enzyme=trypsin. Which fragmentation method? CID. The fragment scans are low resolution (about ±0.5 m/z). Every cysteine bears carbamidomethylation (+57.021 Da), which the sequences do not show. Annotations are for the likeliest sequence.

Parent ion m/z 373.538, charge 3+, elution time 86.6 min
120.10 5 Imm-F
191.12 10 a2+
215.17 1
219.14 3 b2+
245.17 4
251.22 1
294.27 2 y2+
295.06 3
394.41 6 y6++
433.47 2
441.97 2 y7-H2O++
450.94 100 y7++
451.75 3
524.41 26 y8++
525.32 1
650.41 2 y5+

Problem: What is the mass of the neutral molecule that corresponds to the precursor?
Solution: Evaluating 3 × (m/z − 1.00728) gives 1117.592 Da.

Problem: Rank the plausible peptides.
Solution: AFLHELNFK (99%)

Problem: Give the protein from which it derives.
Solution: DNA polymerase I (polA, A0A1Z3NB32, Bdellovibrio bacteriovorus), residues 266 to 274.

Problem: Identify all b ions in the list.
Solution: b2.